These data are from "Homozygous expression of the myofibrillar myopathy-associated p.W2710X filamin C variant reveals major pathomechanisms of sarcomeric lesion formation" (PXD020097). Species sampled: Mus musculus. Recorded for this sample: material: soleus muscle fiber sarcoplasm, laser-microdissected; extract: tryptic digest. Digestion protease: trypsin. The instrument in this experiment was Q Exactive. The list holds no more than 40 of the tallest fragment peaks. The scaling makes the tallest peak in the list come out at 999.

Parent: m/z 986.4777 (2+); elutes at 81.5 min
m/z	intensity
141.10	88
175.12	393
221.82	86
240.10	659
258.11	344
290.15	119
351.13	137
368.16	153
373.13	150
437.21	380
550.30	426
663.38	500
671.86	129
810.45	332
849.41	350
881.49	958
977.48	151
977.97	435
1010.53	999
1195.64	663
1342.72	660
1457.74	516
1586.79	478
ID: EQQEDFK(cam)EAFLLFDR
Certainty: 90%
Mods: carbamidomethylation on K7; Chemical formula: C89H130N22O29; Bond coverage: 13 of 14; Protein: Myosin light chain 1/3, skeletal muscle isoform (Myl1, P05977); Location: 44-58; Protein's organism: Mus musculus; Order not shown by the fragments: E1-Q2
Ions assigned: 1010.53 y8; 881.49 y7; 1195.64 y9; 1342.72 y10; 240.10 b2-H2O; 1457.74 y11; 663.38 y5; 1586.79 y12; 977.97 parent-NH3++; 550.30 y4; 175.12 y1; 437.21 y3; 849.41 y13-NH3++; 258.11 b2; 810.45 y6; 368.16 b3-H2O; 977.48 parent-H2O++; 373.13 int. QED; 671.86 y10++; 290.15 y2